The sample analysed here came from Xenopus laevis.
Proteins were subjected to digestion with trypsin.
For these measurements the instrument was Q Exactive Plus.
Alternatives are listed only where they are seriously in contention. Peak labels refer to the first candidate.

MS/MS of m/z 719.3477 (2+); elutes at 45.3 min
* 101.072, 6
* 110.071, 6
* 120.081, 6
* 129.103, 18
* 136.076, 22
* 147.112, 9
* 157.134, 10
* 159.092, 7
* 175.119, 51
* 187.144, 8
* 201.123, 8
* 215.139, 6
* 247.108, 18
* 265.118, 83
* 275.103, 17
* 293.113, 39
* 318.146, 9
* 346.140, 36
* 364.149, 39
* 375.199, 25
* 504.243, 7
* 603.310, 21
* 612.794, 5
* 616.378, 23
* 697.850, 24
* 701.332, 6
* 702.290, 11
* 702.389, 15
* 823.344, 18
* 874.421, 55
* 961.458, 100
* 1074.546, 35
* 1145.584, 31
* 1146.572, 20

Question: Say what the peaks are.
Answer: y1 at 175.12, y3 at 375.20, y4 at 504.24, y5 at 603.31, y6 at 702.39, y8 at 874.42, y9 at 961.46, y10 at 1074.55, y11 at 1145.58, b2 at 293.11, b3 at 364.15, b2-H2O at 275.10, b3-H2O at 346.14, a2 at 265.12, int LS at 201.12, imm Y at 136.08

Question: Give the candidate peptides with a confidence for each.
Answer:
#1 EYALSGDVVEAER (99%)

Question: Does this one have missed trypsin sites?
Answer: It has none.

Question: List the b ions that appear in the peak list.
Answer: b2 and b3.